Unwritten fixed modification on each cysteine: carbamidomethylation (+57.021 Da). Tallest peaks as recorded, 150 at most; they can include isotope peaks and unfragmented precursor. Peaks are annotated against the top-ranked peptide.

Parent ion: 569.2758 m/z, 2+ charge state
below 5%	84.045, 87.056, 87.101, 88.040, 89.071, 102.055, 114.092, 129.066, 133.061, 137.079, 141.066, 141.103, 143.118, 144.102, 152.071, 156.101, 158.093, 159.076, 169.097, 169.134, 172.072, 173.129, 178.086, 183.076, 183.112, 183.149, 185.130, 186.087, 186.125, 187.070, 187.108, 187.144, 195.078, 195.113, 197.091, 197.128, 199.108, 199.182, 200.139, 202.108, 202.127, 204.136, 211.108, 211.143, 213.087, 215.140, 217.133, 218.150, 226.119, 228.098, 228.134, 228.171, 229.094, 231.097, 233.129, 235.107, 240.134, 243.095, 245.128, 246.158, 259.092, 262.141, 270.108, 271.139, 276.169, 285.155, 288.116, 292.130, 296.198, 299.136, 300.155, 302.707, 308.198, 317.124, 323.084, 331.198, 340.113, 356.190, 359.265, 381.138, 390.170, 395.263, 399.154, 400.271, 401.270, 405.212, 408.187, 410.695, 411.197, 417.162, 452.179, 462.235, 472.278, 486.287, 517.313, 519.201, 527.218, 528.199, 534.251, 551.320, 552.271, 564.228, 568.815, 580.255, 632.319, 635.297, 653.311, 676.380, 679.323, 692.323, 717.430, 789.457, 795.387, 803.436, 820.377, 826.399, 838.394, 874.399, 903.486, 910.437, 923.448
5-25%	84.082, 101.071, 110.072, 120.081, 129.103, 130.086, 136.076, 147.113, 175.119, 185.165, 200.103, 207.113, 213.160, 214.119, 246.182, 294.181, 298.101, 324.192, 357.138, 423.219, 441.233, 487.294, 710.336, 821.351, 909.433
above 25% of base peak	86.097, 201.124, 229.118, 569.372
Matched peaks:
a2 201.124
immonium L/I 86.097
b2 229.118
y1 147.113
y6 710.336
y1-H2O 129.103
y8 909.433
y2 294.181
y1-NH3 130.086
immonium K-NH3 84.082
internal AQ 200.103
immonium Q 101.071
immonium F 120.081
immonium E 102.055
y4 552.271
b3 300.155
y3-H2O 405.212
a1 88.040
immonium E-H2O 84.045
internal TE-H2O 213.087
y5 653.311
internal EE 259.092
y7-H2O(2+) 410.695
y7-H2O 820.377
y7 838.394
internal GTEE 417.162
a2 M+1 202.127
y4-H2O 534.251
internal GT 159.076
y6-H2O 692.323
internal QG 186.087
internal TE 231.097
y8 M+1 910.437
y2-H2O 276.169
immonium L/I M+1 87.101
y5-H2O 635.297
y7-H2O(2+) M+1 411.197
internal GT-H2O 141.066
internal QG-CO 158.093
b2-H2O 211.108
internal IA 185.130
Peptide candidates:
1) DIAQGTEEFK (prob. 99%)
Modified residues: none
Elemental formula: C49H76N12O19
Calculated monoisotopic mass: 1136.5350 Da
Precursor mass error: +1.8 ppm
Explained intensity: 47%
Neutral mass: 1136.537 Da

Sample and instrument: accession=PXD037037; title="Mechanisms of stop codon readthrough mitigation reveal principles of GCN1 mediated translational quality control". The study covers Caenorhabditis elegans and Homo sapiens. Proteolytic enzyme: trypsin. Peptides were fragmented with HCD and the spectra were recorded on Q Exactive HF.